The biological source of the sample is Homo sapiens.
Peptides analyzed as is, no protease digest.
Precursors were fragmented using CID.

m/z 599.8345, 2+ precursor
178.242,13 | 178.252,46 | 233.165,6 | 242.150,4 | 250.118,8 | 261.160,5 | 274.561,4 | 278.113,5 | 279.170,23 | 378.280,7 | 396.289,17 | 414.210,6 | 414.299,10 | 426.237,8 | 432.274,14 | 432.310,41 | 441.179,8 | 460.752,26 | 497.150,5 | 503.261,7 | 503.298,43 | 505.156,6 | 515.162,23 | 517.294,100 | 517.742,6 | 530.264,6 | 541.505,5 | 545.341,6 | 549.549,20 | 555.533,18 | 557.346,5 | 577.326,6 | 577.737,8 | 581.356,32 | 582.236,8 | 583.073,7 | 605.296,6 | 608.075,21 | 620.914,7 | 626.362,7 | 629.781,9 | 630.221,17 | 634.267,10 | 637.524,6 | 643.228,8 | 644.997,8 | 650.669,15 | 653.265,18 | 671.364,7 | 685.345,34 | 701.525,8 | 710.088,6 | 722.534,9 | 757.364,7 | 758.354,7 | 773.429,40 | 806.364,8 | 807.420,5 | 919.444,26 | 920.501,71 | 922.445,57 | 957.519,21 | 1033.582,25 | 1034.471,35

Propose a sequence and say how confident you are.
IQERVFFLF, very high

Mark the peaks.
517.294 (b8²⁺), 920.501 (b7), 773.429 (b6), 460.752 (b7²⁺), 1033.582 (b8), 279.170 (y2), 957.519 (y7), 426.237 (y3), 626.362 (b5), 414.210 (internal QER), 261.160 (y2-H2O), 242.150 (b2)
Probably mixed in: NYPHFFLDF [z=2] - 278.113 (b2), 806.364 (b6), 919.444 (b7), 922.445 (y7), 1034.471 (b8)